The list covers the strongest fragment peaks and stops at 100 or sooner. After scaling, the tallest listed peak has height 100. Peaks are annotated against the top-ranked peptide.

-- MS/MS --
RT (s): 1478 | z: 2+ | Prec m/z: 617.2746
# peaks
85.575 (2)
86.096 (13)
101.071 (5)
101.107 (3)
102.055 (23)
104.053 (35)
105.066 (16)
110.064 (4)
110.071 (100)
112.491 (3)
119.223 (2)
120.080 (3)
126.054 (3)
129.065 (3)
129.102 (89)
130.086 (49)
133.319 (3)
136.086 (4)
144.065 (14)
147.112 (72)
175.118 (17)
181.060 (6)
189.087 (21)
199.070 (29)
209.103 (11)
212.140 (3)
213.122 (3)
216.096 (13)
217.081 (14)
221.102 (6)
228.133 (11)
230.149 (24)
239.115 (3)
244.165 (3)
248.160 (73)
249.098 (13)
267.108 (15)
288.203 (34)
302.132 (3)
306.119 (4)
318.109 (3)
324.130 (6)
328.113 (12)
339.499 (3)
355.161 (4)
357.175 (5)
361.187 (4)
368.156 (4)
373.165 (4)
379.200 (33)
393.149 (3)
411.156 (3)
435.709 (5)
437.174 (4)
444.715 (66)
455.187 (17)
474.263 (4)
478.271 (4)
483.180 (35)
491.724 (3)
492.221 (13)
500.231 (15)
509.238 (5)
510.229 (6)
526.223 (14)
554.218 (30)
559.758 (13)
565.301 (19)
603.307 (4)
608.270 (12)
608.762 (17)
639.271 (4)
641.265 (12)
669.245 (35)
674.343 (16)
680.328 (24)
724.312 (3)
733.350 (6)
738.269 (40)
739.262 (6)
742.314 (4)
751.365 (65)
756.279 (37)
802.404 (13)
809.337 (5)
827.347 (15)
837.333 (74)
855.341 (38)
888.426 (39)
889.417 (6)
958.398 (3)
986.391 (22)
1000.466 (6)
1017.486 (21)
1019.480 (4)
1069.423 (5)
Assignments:
- immonium H, 110.071
- y1-H2O, 129.102
- b8-H2O, 837.333
- y2, 248.160
- y1, 147.112
- y8++, 444.715
- y7, 751.365
- y1-NH3, 130.086
- b7-H2O, 738.269
- y8, 888.426
- b8, 855.341
- b7, 756.279
- b4, 483.180
- b6, 669.245
- immonium M, 104.053
- y3, 379.200
- b5, 554.218
- b2-H2O, 199.070
- y2-H2O, 230.149
- y6, 680.328
- immonium E, 102.055
- b9, 986.391
- a2, 189.087
- y5, 565.301
- prec-NH3++, 608.762
- a4, 455.187
- a8, 827.347
- int. EH, 267.108
- y9-H2O++, 500.231
- b2, 217.081
- a5, 526.223
- y10++, 559.758
- int. EH-H2O, 249.098
- prec-H2O++, 608.270
- b3-H2O, 328.113
- int. HA, 209.103
- int. HAD, 324.130
- y7-H2O, 733.350
- y8-H2O++, 435.709
- y9++, 509.238
- b10-H2O, 1069.423
- int. TEH, 368.156
- y4, 478.271
- y3-H2O, 361.187
- immonium K, 101.107
- int. DSV, 302.132
- int. EH-CO, 239.115
First choice: DTEHADSVMTK
Confidence: secure
Also possible: none close
Formula: C49H80N14O21S
Monoisotopic mass: 1232.5343 Da
Share of listed intensity explained: 79%
Source protein: SPTA (MEDL_68691, A0A8S3VPY6)
Position in protein: 509-519
Measured neutral mass: 1232.535 Da
Residues the ladder does not order: none

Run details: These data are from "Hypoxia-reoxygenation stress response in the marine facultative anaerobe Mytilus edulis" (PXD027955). Sample source (organism): Mytilus edulis. Sample conditions: material: digestive gland mitochondria; extract: phosphoprotein enrichment; treatment: normoxic control. Enzymatic digestion was performed using trypsin. Spectra were acquired on Q Exactive.